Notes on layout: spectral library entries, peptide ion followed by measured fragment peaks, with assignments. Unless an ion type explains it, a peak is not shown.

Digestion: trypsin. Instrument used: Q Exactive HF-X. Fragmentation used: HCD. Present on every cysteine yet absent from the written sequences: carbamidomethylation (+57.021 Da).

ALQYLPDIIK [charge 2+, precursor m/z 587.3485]
    84.045 <12%> = imm Q-NH3
    84.081 <14%> = imm K-NH3
    86.097 <100%> = imm L/I
    88.040 <4%> = imm D
    101.071 <25%> = imm Q
    129.102 <21%> = y1-H2O
    130.087 <7%> = y1-NH3
    136.076 <15%> = imm Y
    147.113 <15%> = y1
    157.134 <24%> = a2
    185.129 <12%> = b2
    260.197 <6%> = y2
    313.185 <6%> = b3
    326.173 <12%> = LPD internal
    373.282 <3%> = y3
    486.285 <7%> = y8-H2O^2+
    585.362 <20%> = y5
    698.441 <5%> = y6
    861.504 <8%> = y7
    972.550 <3%> = y8-NH3
P(correct): 0.99

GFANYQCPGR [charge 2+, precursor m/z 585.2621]
    84.045 <46%> = imm Q-NH3
    87.056 <11%> = imm N
    101.071 <42%> = imm Q
    120.081 <100%> = imm F
    133.043 <36%> = imm C(cam)
    136.076 <87%> = imm Y
    175.119 <46%> = y1
    177.102 <56%> = a2
    205.098 <30%> = b2
    276.134 <10%> = b3
    329.193 <30%> = y3
    489.224 <25%> = y4
    617.280 <31%> = y5
    780.347 <27%> = y6
    965.435 <20%> = y8
P(correct): 0.99

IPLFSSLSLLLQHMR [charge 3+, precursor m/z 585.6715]
    175.118 <36%> = y1
    183.149 <100%> = a2
    211.143 <98%> = b2
    306.159 <20%> = y2
    443.217 <53%> = y3
    571.275 <76%> = y4
    642.852 <24%> = y11^2+
    684.359 <90%> = y5
    716.387 <50%> = y12^2+
    797.436 <71%> = y6
    910.527 <32%> = y7
    997.549 <55%> = y8
P(correct): 0.99

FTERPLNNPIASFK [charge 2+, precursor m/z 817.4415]
    120.081 <78%> = imm F
    129.102 <62%> = y1-H2O
    130.086 <44%> = y1-NH3
    147.112 <74%> = y1
    183.149 <21%> = PL-CO internal
    211.143 <12%> = PL internal
    221.128 <13%> = a2
    249.123 <13%> = b2
    282.181 <10%> = PIA internal
    294.181 <56%> = y2
    381.212 <58%> = y3
    452.249 <57%> = y4
    478.235 <10%> = b8-NH3^2+
    486.748 <52%> = b8^2+
    526.761 <10%> = b9-NH3^2+
    534.267 <29%> = b4
    535.275 <56%> = b9^2+
    591.818 <12%> = b10^2+
    628.857 <12%> = y11^2+
    662.387 <25%> = y6
    670.847 <9%> = b12^2+
    744.403 <12%> = b6
    808.440 <27%> = p-H2O^2+
    858.446 <18%> = b7
    972.489 <100%> = b8
    1100.611 <22%> = y10
    1182.636 <35%> = b10
    1253.666 <45%> = b11
    1312.696 <13%> = a12
    1322.689 <12%> = b12-H2O
    1340.686 <25%> = b12
    1487.764 <21%> = b13
P(correct): 0.99